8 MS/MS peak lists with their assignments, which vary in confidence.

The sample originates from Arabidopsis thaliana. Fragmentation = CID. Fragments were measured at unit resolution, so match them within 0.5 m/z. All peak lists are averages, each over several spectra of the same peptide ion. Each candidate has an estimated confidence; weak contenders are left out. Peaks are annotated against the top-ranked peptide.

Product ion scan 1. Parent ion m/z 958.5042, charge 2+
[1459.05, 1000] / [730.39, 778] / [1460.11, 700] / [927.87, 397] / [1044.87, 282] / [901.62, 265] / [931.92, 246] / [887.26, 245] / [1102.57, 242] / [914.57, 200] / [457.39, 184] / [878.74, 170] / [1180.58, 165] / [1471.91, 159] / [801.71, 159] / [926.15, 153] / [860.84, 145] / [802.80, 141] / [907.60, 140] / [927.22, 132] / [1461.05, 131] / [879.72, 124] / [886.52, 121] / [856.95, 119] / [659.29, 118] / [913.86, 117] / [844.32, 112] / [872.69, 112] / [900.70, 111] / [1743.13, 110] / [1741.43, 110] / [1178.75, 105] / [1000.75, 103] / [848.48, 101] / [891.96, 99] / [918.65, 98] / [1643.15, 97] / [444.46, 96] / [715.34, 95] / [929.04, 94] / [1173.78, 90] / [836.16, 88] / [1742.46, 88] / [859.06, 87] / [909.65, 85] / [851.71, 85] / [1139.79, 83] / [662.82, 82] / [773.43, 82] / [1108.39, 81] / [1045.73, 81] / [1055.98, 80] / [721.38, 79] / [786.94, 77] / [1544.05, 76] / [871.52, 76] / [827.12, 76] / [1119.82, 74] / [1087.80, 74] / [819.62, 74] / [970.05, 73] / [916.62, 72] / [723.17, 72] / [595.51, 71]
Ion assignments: 444.46 [y4], 801.71 [y7 +PFL], 916.62 [y8 +N[Deamidated]], 730.39 [y13^2], 887.26 [y16^2 +TIV], 457.39 [b4], 871.52 [b8], 1000.75 [b9 +E], 1544.05 [b14], 1643.15 [b15 +V], 721.38 [y13-H2O^2], 1087.80 [a10]
Likeliest peptide: [Acetyl]-TTIVPTSEEN[Deamidated]PFLAVVR (almost certain, 99%)
Calculated monoisotopic mass: 1914.9939 Da; Cleavages seen: 8 of 16; Stretches of unproven order: T2-V4, P5-E8, P11-L13, V16-R17

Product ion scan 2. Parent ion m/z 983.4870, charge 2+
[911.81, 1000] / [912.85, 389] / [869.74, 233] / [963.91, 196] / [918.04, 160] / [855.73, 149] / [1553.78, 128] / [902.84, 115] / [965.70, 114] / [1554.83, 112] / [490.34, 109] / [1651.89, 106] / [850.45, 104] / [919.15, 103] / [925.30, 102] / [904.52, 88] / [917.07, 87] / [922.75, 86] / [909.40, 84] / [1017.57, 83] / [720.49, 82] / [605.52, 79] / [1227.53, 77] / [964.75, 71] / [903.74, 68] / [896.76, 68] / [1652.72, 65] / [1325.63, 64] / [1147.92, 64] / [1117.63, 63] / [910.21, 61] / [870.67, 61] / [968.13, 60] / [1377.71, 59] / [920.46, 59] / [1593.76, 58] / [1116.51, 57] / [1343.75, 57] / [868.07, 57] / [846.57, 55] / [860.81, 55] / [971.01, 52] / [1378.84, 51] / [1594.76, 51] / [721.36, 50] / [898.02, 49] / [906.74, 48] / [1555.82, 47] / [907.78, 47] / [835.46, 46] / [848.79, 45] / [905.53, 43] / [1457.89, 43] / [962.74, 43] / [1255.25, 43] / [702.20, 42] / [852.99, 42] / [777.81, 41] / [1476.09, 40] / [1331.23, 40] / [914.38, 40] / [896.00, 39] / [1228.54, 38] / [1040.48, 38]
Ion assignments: 490.34 [y4], 720.49 [y6 +DD], 835.46 [y7 +D], 904.52 [y8-H3PO4], 1017.57 [y9-H3PO4], 1116.51 [y10-H3PO4], 1325.63 [y11-H2O], 1457.89 [y13-H3PO4], 721.36 [y6 13C], 905.53 [y8-H3PO4 13C]
Likeliest peptide: [Dimethyl]-EK[Dimethyl]PLVQ[Deamidated]VLS[Phospho]DDDSEVK[Dimethyl] (almost certain, 98%)
Calculated monoisotopic mass: 1964.9595 Da; Cleavages seen: 3 of 15; Stretches of unproven order: E1-S9, S13-K16

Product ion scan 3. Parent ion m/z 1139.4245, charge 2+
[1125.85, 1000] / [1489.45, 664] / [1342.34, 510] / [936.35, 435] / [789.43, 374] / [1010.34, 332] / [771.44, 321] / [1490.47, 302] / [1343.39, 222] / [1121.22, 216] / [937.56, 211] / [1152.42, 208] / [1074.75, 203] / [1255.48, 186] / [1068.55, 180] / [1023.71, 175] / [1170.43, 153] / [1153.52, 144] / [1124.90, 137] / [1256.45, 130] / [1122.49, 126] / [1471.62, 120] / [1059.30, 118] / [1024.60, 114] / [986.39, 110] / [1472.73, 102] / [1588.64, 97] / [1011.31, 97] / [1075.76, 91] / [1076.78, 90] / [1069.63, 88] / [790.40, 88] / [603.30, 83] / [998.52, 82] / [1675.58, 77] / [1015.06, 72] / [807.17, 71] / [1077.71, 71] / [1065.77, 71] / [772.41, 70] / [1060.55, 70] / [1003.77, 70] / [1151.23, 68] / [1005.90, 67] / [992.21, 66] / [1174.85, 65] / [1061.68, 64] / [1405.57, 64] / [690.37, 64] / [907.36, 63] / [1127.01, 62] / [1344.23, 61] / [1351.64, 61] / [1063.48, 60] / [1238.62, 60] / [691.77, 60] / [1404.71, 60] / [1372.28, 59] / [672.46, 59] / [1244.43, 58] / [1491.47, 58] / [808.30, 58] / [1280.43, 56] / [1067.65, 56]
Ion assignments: 807.17 [y6], 1255.48 [y10], 1342.34 [y11 +S], 1489.45 [y12 +F], 1588.64 [y13 +V], 1675.58 [y14 +S], 603.30 [b6], 690.37 [b7 +S], 789.43 [b8 +V], 1023.71 [b10 +FS], 1170.43 [b11 +F], 1471.62 [b14 +GDE], 1010.34 [y9-H3PO4], 1244.43 [y11-H3PO4], 672.46 [b7-H2O], 771.44 [b8-H2O], 1152.42 [b11-H2O], 936.35 [b9 or y7], 772.41 [b8-H2O 13C], 790.40 [b8 13C], 1011.31 [y9-H3PO4 13C], 1024.60 [b10 13C], 1153.52 [b11-H2O 13C], 1256.45 [y10 13C], 1343.39 [y11 13C], 1472.73 [b14 13C], 1490.47 [y12 13C]
Likeliest peptide: [Dimethyl]-VM[Oxidation]AADASVFSFGDEDDFES[Phospho]D (highly likely, 90%)
Calculated monoisotopic mass: 2276.8345 Da; Cleavages seen: 7 of 19; Stretches of unproven order: V1-A6, G12-E14, D15-D20

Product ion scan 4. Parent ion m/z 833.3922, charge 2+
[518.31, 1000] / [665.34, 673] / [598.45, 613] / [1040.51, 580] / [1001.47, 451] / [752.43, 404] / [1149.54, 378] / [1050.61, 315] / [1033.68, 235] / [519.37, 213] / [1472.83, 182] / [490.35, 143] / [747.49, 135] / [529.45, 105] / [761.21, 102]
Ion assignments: 1001.47 [y9], 518.31 [b4], 665.34 [b5 +F], 752.43 [b6 +S], 529.45 [y5-H3PO4], 1050.61 [y10-H3PO4], 1149.54 [y11-H3PO4], 1472.83 [y13-H2O], 490.35 [a4], 519.37 [b4 13C]
Likeliest peptide: [Dimethyl]-FENVFSSISSS[Phospho]PTK[Dimethyl] (less likely, 35%) / [Dimethyl]-FENVFSS[Phospho]ISSSPTK[Dimethyl] (less likely, 30%) / [Dimethyl]-FENVFSSISS[Phospho]SPTK[Dimethyl] (less likely, 5%) / [Dimethyl]-FENVFSSIS[Phospho]SSPTK[Dimethyl] (less likely, 5%) / something else (less likely, 25%)

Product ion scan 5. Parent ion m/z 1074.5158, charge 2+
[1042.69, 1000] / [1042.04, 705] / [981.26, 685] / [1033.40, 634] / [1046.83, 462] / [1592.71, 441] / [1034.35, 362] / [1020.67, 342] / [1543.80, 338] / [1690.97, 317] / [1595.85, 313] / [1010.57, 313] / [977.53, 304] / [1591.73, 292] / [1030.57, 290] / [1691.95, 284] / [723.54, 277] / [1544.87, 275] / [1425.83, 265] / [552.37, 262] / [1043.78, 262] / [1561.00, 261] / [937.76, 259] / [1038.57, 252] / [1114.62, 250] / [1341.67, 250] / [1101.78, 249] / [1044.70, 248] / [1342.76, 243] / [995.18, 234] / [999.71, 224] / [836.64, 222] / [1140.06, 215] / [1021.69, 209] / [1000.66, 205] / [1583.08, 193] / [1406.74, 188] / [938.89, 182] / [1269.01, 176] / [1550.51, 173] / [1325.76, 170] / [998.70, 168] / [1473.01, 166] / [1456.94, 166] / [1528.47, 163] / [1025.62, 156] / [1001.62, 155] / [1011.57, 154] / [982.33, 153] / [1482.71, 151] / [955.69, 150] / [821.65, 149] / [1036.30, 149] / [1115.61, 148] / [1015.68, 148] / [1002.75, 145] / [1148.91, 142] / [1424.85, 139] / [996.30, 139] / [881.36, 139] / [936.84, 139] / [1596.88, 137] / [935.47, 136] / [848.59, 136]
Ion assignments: 552.37 [y5], 723.54 [y7 +GN], 836.64 [y8 +L], 999.71 [y9 +Y], 1114.62 [y10 +D], 1341.67 [y13 +GGL], 1456.94 [y14 +D], 1543.80 [y15 +S], 1690.97 [y16 +F], 1010.57 [y19^2 +SQ[Deamidated]I], 1425.83 [b14], 1482.71 [b15 +G], 1115.61 [y10 13C], 1342.76 [y13 13C], 1544.87 [y15 13C], 1691.95 [y16 13C]
Likeliest peptide: AGSQ[Deamidated]IFSDGGLDYLGNPSLVH (highly likely, 95%)
Calculated monoisotopic mass: 2147.0171 Da; Cleavages seen: 11 of 20; Stretches of unproven order: A1-G2, S3-I5, G9-L11, P17-H21

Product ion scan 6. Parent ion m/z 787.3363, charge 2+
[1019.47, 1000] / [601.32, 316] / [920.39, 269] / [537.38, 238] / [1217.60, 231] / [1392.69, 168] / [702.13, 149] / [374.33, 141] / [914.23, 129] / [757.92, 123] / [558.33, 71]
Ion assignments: 1217.60 [y11], 601.32 [b5], 920.39 [b8 +GFD], 1019.47 [b9 +V], 1392.69 [b13], 537.38 [y5-H2O]
Likeliest peptide: DLQDEGFDVQTSGY (highly likely, 90%)
Calculated monoisotopic mass: 1572.6580 Da; Cleavages seen: 5 of 13; Stretches of unproven order: D1-Q3, D4-E5, G6-D8, Q10-G13

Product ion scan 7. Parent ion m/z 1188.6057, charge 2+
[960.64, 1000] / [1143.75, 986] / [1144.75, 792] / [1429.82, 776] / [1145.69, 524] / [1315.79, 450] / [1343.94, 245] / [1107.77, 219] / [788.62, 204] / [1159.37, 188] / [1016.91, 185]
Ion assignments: 788.62 [y8], 960.64 [y10 +GD], 1343.94 [y14], 1016.91 [b9-NH3], 1143.75 [b10-H2O]
Likeliest peptide: [Dimethyl]-VQLAETYLSQAALGDAN[Deamidated]ADAIGR (about even, 40%) / [Dimethyl]-VQ[Deamidated]LAETYLSQAALGDANADAIGR (less likely, 15%) / something else (about even, 45%)

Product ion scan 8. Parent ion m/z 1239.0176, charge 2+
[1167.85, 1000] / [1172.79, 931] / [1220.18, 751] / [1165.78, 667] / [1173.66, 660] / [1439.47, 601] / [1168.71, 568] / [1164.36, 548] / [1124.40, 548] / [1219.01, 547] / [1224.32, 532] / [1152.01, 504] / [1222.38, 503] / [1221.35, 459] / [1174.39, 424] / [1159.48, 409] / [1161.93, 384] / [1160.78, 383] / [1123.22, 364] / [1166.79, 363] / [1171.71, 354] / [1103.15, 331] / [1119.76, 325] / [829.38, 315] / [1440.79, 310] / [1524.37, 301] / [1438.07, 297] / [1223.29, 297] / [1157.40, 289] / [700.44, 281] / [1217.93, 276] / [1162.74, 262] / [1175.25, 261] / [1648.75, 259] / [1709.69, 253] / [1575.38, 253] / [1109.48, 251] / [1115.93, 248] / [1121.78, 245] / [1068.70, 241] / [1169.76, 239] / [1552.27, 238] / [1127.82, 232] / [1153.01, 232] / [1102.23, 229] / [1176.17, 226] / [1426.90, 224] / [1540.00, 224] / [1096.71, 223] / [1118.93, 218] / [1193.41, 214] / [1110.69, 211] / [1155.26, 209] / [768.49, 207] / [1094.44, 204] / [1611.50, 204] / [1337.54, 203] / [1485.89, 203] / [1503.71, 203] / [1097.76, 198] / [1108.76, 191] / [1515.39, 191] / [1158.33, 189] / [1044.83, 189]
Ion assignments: 768.49 [y7], 1222.38 [y11], 1648.75 [y15], 700.44 [b5], 829.38 [b6 +E], 1709.69 [b14], 1172.79 [b20^2], 1124.40 [y11-H3PO4], 1109.48 [b9-NH3], 1439.47 [b12-H3PO4], 1611.50 [b14-H3PO4], 1223.29 [y11 13C]
Likeliest peptide: [Acetyl]-EEKK[Dimethyl]DEPAEES[Phospho]DGDLGFGLFD (highly likely, 85%) / something else (less likely, 15%)
Calculated monoisotopic mass: 2476.0207 Da; Cleavages seen: 5 of 20; Stretches of unproven order: E1-D5, P7-E10, S11-D14, L15-F20